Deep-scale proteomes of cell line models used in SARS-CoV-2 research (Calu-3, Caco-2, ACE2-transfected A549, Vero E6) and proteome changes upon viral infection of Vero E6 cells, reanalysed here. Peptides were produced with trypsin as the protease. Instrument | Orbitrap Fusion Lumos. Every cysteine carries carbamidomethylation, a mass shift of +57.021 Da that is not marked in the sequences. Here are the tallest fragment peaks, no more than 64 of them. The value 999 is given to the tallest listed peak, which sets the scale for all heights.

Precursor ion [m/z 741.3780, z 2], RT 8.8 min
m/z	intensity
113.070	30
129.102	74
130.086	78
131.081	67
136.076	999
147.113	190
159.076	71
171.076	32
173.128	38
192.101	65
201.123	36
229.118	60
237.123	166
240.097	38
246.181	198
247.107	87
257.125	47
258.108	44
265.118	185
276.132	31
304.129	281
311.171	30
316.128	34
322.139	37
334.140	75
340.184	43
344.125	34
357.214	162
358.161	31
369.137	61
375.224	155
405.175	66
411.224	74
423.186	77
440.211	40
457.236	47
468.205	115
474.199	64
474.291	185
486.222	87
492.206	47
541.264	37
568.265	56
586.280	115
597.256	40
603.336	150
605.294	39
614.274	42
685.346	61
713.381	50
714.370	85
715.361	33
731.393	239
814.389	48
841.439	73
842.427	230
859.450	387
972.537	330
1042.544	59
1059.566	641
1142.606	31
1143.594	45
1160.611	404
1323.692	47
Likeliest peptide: GTYTSLQQEVEVK, 0.99
Elemental formula: C64H104N16O24; Calculated mass: 1480.7409 Da
What each peak is: 129.102 is y1-H2O, 130.086 is y1-NH3, 131.081 is a2, 136.076 is imm Y, 147.113 is y1, 159.076 is b2, 173.128 is internal SL-CO, 201.123 is internal SL, 229.118 is internal EV, 237.123 is internal TY-CO, 240.097 is internal QE-H2O, 246.181 is y2, 247.107 is internal TY-H2O, 257.125 is internal QQ, 258.108 is internal QE, 265.118 is internal TY, 304.129 is b3-H2O, 322.139 is b3, 357.214 is y3-H2O, 358.161 is internal EVE, 375.224 is y3, 405.175 is b4-H2O, 423.186 is b4, 474.291 is y4, 486.222 is internal QEVE, 492.206 is b5-H2O, 603.336 is y5, 605.294 is b6-H2O, 713.381 is y6-H2O, 714.370 is y6-NH3, 731.393 is y6, 841.439 is y7-H2O, 842.427 is y7-NH3, 859.450 is y7, 972.537 is y8, 1042.544 is y9-NH3, 1059.566 is y9, 1142.606 is y10-H2O, 1143.594 is y10-NH3, 1160.611 is y10